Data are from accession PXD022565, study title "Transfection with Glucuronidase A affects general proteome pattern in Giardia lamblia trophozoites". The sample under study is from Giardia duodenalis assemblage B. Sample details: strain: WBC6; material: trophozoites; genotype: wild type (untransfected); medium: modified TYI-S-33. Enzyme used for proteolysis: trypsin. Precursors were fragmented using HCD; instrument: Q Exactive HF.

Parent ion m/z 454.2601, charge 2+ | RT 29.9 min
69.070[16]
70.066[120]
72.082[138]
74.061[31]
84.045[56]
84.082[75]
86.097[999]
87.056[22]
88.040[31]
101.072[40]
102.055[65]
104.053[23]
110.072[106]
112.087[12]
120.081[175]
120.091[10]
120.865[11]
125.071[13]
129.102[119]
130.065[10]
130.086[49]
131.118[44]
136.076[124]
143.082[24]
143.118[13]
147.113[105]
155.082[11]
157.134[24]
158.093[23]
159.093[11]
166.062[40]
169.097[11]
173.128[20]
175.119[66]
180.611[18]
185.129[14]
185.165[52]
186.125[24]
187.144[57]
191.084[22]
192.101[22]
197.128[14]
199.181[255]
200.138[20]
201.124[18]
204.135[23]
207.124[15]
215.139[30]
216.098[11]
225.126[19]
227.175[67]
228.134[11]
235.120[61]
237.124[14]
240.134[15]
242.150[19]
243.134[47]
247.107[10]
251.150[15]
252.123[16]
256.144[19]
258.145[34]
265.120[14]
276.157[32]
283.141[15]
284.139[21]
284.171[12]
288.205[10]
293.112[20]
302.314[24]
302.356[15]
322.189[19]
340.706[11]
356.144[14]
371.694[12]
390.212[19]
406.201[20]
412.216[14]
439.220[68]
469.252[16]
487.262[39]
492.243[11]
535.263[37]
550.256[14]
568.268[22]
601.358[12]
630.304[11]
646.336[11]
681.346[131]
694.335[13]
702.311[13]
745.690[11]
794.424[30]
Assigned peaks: 147.113 [y1 +K] | 276.157 [y2 +E] | 439.220 [y3 +Y] | 568.268 [y4 +E] | 681.346 [y5 +L] | 794.424 [y6 +L] | 227.175 [b2 +LL] | 129.102 [y1-H2O] | 130.086 [y1-NH3] | 258.145 [y2-H2O] | 550.256 [y4-H2O] | 199.181 [a2] | 215.139 [internal LE-CO] | 225.126 [internal LE-H2O] | 243.134 [internal LE] | 265.120 [internal EY-CO] | 293.112 [internal EY] | 406.201 [internal LEY] | 84.045 [imm E-H2O] | 84.082 [imm K-NH3] | 86.097 [imm L/I] | 102.055 [imm E] | 136.076 [imm Y]
Plausible peptides:
1) LLLEYEK	0.95
PTMs: none
Chemical formula: C43H70N8O13
Monoisotopic mass: 906.5062 Da
Precursor mass error: -0.6 ppm
Matched intensity: 56%
Observed mass: 906.506 Da
Order taken from the database: none